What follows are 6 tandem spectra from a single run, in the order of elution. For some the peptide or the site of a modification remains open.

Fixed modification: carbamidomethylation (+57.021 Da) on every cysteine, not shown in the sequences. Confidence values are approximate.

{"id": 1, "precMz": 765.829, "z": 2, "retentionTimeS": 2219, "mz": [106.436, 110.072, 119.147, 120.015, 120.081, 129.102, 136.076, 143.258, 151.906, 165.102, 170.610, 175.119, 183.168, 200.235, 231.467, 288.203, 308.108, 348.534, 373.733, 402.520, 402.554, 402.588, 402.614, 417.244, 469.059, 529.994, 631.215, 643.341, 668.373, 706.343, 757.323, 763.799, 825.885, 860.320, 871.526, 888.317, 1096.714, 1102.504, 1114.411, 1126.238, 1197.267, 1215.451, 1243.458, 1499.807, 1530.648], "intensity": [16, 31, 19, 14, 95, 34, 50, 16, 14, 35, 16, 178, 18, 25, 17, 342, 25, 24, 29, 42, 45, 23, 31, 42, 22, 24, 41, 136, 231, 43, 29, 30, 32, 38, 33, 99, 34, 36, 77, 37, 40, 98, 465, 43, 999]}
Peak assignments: none made
What it could be: unidentified

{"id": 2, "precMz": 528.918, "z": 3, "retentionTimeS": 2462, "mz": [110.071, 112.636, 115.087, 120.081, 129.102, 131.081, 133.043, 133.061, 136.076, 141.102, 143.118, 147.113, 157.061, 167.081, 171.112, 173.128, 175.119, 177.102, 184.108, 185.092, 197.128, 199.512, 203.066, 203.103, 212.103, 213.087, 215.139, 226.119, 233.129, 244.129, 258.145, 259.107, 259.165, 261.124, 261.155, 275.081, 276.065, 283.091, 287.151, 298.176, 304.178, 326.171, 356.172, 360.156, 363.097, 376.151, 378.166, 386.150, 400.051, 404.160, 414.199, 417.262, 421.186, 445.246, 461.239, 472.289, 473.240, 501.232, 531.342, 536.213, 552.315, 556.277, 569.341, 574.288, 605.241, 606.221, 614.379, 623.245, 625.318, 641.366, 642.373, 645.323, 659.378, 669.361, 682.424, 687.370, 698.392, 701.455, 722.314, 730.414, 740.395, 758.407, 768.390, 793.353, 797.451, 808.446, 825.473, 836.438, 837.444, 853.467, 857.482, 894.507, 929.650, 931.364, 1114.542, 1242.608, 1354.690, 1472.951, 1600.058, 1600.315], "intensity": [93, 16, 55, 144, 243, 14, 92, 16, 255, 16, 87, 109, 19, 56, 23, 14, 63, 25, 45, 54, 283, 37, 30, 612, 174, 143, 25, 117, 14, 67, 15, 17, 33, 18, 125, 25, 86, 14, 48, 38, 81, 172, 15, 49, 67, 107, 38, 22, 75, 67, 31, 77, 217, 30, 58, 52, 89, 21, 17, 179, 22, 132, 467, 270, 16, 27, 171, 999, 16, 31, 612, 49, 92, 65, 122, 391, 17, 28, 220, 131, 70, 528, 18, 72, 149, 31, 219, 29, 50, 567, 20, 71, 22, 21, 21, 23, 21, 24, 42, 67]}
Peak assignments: none made
What it could be: no reliable match

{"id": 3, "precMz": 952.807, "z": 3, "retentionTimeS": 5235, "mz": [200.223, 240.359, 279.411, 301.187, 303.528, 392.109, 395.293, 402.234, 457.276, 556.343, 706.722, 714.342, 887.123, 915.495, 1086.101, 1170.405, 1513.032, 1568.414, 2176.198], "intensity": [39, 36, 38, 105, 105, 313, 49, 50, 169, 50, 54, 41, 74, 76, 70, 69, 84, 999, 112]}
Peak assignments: y3 301.19, y5 457.28, y6 556.34, b8 714.34, y9-CH4SO 915.50
What it could be:
  ATAGEANVPFLSVSGSEFLEM[+15.9949]FVGVGPK: 60%

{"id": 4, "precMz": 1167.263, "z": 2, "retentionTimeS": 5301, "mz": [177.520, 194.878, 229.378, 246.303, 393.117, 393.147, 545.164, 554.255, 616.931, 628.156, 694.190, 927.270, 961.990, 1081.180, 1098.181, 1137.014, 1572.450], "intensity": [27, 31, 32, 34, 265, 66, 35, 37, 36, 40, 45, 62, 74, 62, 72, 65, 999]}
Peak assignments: none made
What it could be: unknown

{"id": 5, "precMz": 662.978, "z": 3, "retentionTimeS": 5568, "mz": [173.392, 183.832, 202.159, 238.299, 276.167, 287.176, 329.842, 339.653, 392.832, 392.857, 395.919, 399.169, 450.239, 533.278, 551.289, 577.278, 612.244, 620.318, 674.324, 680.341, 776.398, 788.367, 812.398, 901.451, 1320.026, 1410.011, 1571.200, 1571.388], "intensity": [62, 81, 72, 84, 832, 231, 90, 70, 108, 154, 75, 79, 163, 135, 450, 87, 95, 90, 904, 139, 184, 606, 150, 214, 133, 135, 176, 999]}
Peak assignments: none made
What it could be: unidentified

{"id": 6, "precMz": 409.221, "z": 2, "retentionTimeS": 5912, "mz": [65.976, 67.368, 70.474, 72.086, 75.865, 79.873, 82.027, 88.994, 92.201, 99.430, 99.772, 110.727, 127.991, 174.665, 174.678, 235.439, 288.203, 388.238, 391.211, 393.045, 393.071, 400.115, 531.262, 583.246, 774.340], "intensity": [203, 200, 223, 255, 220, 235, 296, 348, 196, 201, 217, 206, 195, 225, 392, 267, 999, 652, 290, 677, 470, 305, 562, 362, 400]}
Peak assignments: none made
What it could be: none found

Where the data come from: The origin of the sample is Schistosoma mansoni. The study maps the proteins of the esophagus and gut of adult Schistosoma mansoni to find vaccine candidates targeted by protective immunity. Dissected esophageal fragments and male heads were compared by shotgun proteomics with the posterior third of the male body, used as a reference proteome for relative quantification. Sample details: material: esophageal fragment; time: adult, 45 days after mouse infection. Proteins were cut into peptides with trypsin.